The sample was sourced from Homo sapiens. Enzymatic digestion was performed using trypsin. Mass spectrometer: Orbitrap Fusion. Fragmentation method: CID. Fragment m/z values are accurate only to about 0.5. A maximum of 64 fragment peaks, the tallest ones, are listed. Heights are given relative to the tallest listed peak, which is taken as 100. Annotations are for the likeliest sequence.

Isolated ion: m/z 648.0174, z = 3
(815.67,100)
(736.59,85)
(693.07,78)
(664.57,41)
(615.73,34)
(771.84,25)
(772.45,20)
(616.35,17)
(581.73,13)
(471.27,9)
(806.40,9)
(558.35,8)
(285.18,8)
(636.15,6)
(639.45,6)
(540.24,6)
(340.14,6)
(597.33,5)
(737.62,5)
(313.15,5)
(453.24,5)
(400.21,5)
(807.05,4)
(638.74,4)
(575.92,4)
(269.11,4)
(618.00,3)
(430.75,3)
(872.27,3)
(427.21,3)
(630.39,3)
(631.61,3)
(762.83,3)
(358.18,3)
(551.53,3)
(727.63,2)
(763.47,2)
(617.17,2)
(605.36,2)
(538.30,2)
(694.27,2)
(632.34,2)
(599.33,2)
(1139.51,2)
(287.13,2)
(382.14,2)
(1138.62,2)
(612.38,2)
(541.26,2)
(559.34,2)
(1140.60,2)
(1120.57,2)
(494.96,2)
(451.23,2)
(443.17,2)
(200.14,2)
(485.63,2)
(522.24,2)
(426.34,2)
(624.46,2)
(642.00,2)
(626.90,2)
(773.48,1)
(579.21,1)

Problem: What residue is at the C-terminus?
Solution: Lysine, symbol K.

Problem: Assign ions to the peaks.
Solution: y14 2+ (815.67), y12 2+ (736.59), y11 2+ (693.07), y10 2+ (664.57), y9 2+ (615.73), y13 2+ (771.84), y15 3+ (581.73), b6 (471.27), y14-H2O 2+ (806.40), b7 (558.35), a4 (285.18), b7-H2O (540.24), b4 (313.15), b6-H2O (453.24), b5 (400.21), y6 2+ (430.75), y2 (538.30), b13 (1139.51), b7-H2O M+1 (541.26), b7 M+1 (559.34), b3 (200.14)

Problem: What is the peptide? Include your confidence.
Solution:
* AGAISASGPELQGAGHSK(tmtpro) [almost certain]